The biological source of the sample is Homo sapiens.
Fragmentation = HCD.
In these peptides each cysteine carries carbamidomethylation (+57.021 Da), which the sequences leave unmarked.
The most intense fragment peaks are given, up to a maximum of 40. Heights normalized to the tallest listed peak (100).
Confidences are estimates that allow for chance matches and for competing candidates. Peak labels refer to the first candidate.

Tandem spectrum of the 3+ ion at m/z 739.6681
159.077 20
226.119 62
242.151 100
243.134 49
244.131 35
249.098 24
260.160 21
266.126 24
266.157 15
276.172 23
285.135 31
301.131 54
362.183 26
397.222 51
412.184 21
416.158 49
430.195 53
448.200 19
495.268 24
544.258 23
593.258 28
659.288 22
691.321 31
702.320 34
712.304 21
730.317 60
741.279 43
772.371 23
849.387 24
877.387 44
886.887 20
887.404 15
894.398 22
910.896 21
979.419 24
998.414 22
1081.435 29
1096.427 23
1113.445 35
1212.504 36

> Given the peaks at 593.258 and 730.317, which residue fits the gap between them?
Subtraction gives 137.059, which matches the residue mass of histidine (H) (137.059).

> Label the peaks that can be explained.
260.16 y2 | 397.22 y3 | 998.41 y8 | 1113.45 y9 | 1212.50 y10 | 894.40 y14^2 | 430.20 b4 | 593.26 b5 | 730.32 b6 | 877.39 b7 | 910.90 b15^2 | 979.42 b16^2 | 242.15 y2-H2O | 243.13 y2-NH3 | 1096.43 y9-NH3 | 412.18 b4-H2O | 712.30 b6-H2O | 544.26 b9-NH3^2 | 159.08 a2 | 702.32 a6 | 849.39 a7 | 244.13 int DK | 266.13 int HQ | 276.17 int FK | 285.14 int HF | 301.13 int YH | 416.16 int DYH | 448.20 int YHF

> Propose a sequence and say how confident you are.
ADKDYHFKVDNDENEHQL
Probability: 0.99

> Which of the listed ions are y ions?
y2, y3, y8, y9, y10 and y14.